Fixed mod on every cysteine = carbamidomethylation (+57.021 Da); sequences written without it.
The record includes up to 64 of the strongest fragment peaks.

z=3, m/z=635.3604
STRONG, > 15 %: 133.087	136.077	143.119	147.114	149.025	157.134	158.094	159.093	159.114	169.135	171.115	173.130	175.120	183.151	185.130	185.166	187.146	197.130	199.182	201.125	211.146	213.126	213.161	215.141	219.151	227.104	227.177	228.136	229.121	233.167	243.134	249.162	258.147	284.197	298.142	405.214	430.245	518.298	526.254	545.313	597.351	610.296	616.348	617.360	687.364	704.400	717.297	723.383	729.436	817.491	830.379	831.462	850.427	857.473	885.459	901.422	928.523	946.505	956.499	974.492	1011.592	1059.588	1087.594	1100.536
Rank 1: ELVFREEALLSVLTER 0.99
PTMs: none; Explained intensity: 29%; Cleavages seen: 8 of 15; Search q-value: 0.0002; Protein: 5-oxoprolinase (Oplah, P97608); Location: 1183-1198; Taxon: Rattus norvegicus; Observed mass: 1903.059 Da; Residues the ladder does not order: E1-L2, V3-A8, T14-E15
Peak identities: 175.120 y1; 704.400 y6; 215.141 a2; 518.298 y4; 617.360 y5; 974.492 b8; 243.134 b2; 885.459 b7-H2O; 405.214 y3; 817.491 y7; 1087.594 b9; 158.094 y1-NH3; 687.364 y6-NH3; 831.462 y14++; 1059.588 a9; 956.499 b8-H2O; 946.505 a8

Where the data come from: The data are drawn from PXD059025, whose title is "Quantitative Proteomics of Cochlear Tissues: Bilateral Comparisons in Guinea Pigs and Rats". The study covers Rattus norvegicus and Cavia porcellus. Protease for the digest: trypsin. Spectra were recorded on Q Exactive using HCD fragmentation.